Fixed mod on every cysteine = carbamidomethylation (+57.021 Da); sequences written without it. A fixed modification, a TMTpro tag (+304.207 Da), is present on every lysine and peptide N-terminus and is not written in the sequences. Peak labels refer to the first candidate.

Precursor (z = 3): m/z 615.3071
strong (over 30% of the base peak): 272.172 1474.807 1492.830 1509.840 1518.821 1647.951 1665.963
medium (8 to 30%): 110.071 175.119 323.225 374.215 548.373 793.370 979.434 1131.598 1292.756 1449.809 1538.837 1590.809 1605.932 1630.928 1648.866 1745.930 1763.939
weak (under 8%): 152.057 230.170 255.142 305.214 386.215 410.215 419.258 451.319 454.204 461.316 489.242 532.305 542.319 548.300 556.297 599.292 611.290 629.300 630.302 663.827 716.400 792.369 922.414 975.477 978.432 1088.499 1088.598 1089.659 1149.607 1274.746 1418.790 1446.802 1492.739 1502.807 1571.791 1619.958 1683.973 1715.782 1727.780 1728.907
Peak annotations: 175.119 y1 | 374.215 y3 | 489.242 y4 | 461.316 b1 | 599.292 y5-18 | 611.290 b2-17 | 1571.791 b8-98 | 305.214 cleaved tag
Leading candidate: RS[Phospho]KS[Phospho]QDQAR
How sure: 90%
Elemental formula: C57[13C]14H126N20[15N]4O28P2 | Monoisotopic mass: 1842.9000 Da | Intensity explained: 7% | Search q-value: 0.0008 | Neutral mass: 1842.899 Da | Order not fixed by the main ion series: S2-Q5, Q7-A8

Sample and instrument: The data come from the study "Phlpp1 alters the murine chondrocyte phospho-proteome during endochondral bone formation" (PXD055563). The analysed material came from Mus musculus. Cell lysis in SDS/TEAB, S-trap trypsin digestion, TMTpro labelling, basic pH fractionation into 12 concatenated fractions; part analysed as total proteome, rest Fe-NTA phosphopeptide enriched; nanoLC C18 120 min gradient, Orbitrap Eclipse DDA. Protease used: trypsin.